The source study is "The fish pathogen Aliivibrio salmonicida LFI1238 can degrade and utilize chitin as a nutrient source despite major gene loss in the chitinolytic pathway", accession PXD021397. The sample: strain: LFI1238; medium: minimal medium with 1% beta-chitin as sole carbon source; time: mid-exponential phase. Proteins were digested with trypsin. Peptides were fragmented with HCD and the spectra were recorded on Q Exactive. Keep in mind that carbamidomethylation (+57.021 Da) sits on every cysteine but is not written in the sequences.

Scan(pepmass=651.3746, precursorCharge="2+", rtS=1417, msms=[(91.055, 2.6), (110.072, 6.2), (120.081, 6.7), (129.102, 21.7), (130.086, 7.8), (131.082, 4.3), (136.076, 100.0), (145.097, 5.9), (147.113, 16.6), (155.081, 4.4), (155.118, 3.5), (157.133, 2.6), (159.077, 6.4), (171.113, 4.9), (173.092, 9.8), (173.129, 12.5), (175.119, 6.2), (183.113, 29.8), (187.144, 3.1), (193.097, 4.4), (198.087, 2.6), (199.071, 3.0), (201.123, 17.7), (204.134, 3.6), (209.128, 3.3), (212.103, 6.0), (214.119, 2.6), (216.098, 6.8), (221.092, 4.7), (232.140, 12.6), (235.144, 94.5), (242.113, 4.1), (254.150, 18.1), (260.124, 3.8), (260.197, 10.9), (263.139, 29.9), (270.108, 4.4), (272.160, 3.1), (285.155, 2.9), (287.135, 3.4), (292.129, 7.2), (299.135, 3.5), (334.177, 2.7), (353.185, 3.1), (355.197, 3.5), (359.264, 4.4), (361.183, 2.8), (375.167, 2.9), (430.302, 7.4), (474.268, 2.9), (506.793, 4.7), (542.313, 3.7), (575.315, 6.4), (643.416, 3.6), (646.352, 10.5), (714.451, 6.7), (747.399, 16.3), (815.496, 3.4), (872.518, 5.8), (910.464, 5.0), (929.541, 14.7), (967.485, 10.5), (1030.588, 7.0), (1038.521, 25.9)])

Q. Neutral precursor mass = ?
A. Subtract 1.00728 from the m/z and multiply the result by 2: 1300.735 Da.

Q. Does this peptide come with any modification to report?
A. None.

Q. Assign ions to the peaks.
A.
- 147.113: y1
- 260.197: y2
- 359.264: y3
- 430.302: y4
- 643.416: y6
- 714.451: y7
- 815.496: y8
- 872.518: y9
- 929.541: y10
- 1030.588: y11
- 201.123: b2
- 272.160: b3
- 129.102: y1-H2O
- 130.086: y1-NH3
- 506.793: y11-H2O^2
- 542.313: y12-H2O^2
- 183.113: b2-H2O
- 254.150: b3-H2O
- 355.197: b4-H2O
- 173.129: a2
- 198.087: internal-TGG-H2O
- 216.098: internal-TGG
- 242.113: internal-SAT-H2O
- 260.124: internal-SAT
- 285.155: internal-ANV
- 287.135: internal-TAN

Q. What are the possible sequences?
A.
#1 LSATGGTANVAVLK (99%)
Another precursor seems to contribute: YVAGYTATLEGR (2+), giving y1 175.119, y2 232.140, b2 263.139, b3 334.177, y3 361.183, y4 474.268, y5 575.315, y6 646.352, y7 747.399, y8 910.464, y9 967.485, y10 1038.521